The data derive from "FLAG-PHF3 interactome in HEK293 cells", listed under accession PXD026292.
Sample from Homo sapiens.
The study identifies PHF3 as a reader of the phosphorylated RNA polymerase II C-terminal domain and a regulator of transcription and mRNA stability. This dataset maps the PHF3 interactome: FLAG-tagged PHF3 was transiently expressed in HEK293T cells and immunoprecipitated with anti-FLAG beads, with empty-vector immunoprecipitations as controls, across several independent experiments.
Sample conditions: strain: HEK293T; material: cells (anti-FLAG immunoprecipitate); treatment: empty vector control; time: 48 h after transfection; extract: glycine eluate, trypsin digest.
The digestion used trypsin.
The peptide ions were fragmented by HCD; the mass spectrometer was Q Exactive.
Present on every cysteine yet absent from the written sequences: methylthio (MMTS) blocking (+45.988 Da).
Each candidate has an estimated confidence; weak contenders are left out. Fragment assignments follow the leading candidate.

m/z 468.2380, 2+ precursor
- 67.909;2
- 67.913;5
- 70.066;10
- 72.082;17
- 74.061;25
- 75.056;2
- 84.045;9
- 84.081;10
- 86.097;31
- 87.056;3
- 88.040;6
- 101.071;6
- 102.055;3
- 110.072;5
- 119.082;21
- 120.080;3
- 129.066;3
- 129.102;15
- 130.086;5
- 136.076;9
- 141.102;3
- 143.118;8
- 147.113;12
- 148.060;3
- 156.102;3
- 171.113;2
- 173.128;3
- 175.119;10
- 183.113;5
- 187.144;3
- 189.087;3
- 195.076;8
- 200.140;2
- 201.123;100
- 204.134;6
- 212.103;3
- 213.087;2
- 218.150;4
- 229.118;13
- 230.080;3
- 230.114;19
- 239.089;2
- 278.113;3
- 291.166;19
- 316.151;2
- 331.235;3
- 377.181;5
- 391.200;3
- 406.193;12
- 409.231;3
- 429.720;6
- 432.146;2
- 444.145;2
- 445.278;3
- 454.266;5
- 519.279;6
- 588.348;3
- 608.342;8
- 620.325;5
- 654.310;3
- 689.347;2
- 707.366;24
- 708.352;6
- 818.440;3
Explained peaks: 201.123 = a(2), 86.097 = L/I immonium, 74.061 = T immonium, 291.166 = y(3), 129.102 = y(1)-H2O, 229.118 = b(2), 147.113 = y(1), 406.193 = y(4), 84.081 = K-NH3 immonium, 519.279 = y(5), 204.134 = y(2), 88.040 = a(1), 620.325 = y(6), 130.086 = y(1)-NH3, 189.087 = int ST, 689.347 = y(7)-H2O, 316.151 = b(3)
Peptide call: DISTLN[Deamidated]SGK
Confidence: confident
Mods: deamidation on N6; Molecular formula: C38H66N10O17; Monoisotopic mass: 934.4607 Da; Precursor mass error: +0.8 ppm; Share of listed intensity explained: 51%; Bonds covered: 7 of 8; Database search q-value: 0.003; Protein match: Dolichyl-diphosphooligosaccharide--protein glycosyltransferase subunit 1 (RPN1, P04843); Taxon: Homo sapiens; Precursor neutral mass: 934.461 Da; Order taken from the database: D1-I2